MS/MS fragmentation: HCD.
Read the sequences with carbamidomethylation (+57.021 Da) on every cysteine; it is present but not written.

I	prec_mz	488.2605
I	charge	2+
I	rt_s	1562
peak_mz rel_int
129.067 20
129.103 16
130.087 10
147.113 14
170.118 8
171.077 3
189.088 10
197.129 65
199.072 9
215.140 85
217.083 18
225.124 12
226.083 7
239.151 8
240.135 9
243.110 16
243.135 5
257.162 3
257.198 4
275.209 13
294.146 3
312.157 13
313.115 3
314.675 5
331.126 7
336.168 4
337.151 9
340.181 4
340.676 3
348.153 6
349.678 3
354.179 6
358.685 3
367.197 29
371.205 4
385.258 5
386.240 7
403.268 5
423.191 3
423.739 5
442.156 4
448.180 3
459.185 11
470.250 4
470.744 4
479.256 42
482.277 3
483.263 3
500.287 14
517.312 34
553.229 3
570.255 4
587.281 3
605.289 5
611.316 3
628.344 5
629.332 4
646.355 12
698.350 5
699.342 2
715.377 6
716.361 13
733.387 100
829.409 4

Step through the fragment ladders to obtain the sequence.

The precursor, m/z 488.2605 with charge state 2+, has neutral mass 974.506 Da.

y series (read from the C-terminus; start 19.018, water plus a proton):
y1 147.113: +128.095 = K
y2 275.209: +128.096 = K
y3 403.268: +128.059 = Q
y4 517.312: +114.044 = N
y5 646.355: +129.043 = E
y6 733.387: +87.032 = S
End of the y ladder to MH+: 242.13 = tentatively E + L/I, or K + N, order unknown

b-ion ladder, read starting at the N-terminus, from a single proton (1.007):
b2 243.135: +242.128 = tentatively E + L/I, or K + N, order unknown
b? 829.409: +586.274 = an unresolved gap
Whole peptide (MH+, less water) minus the last b ion: 128.09 = K

That gives (242.128 Da)SENQKK; these steps do not settle the rest.

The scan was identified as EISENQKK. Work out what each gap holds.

The gap of 242.128 is EI, calculated 242.127.
Whole peptide: calculated 974.503 Da, measured 974.506.

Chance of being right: 99%
Identified fragments: y(1) 147.113; y(2) 275.209; y(3) 403.268; y(4) 517.312; y(5) 646.355; y(6) 733.387; y(6)++ 367.197; y(7)++ 423.739; b(2) 243.135; b(7) 829.409; y(1)-H2O 129.103; y(1)-NH3 130.087; y(2)-H2O 257.198; y(3)-H2O 385.258; y(3)-NH3 386.240; y(4)-NH3 500.287; y(5)-H2O 628.344; y(5)-NH3 629.332; y(5)-H2O++ 314.675; y(6)-H2O 715.377; y(6)-NH3 716.361; y(6)-NH3++ 358.685; b(2)-H2O 225.124; b(3)-H2O 312.157; a(2) 215.140; parent-H2O++ 479.256; int. SE-CO 189.088; int. SE-H2O 199.072; int. SE 217.083; int. NQ 243.110; int. QK 257.162; int. SEN-H2O 313.115; int. SEN 331.126; int. NQK 371.205; int. SENQ 459.185